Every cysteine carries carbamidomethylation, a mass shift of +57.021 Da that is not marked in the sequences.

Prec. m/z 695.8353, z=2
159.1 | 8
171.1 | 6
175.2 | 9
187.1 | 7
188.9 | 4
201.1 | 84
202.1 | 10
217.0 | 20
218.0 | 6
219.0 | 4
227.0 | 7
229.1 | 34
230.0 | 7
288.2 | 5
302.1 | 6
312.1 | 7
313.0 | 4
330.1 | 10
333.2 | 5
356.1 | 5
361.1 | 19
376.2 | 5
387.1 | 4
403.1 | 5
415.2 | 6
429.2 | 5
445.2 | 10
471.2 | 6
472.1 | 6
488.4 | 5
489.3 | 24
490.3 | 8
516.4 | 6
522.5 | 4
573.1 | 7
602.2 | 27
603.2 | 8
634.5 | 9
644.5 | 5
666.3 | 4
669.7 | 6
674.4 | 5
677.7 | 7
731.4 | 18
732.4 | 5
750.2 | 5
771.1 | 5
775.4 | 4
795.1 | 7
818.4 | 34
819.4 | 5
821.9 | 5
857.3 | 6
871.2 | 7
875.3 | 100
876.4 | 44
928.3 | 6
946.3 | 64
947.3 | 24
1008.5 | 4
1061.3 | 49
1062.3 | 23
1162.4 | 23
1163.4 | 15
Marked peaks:
  175.2 y1 +R
  361.1 y2 +W
  489.3 y3 +Q
  602.2 y4 +I
  731.4 y5 +E
  818.4 y6 +S
  875.3 y7 +G
  946.3 y8 +A
  1061.3 y9 +D
  1162.4 y10 +T
  229.1 b2 +DL
  330.1 b3 +T
  445.2 b4 +D
  471.2 y3-H2O
  472.1 y3-NH3
  857.3 y7-H2O
  928.3 y8-H2O
  312.1 b3-H2O
  771.1 b8-H2O
  201.1 a2
  302.1 a3
  159.1 imm(W)
  490.3 y3 iso1
  603.2 y4 iso1
  732.4 y5 iso1
  819.4 y6 iso1
  876.4 y7 iso1
  947.3 y8 iso1
  1062.3 y9 iso1
  1163.4 y10 iso1
Candidate: DLTDAGSEIQWR - 0.99
Chemical formula: C59H91N17O22
Monoisotopic mass: 1389.6525 Da
Matched intensity: 77%
Protein: Repeat protein (HMPREF0389_01703, E8RKA3)
Measured neutral mass: 1389.656 Da

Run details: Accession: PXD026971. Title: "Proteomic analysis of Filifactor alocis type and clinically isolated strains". This one is from Filifactor alocis. Sample details: material: cells; medium: fastidious anaerobe agar; time: 3 days; extract: tryptic digest (PreOmics iST). Digestion protease: trypsin. Tandem mass spectra were obtained on Orbitrap Fusion by means of HCD fragmentation. Fragment masses are of low resolution, good to about 0.5 m/z.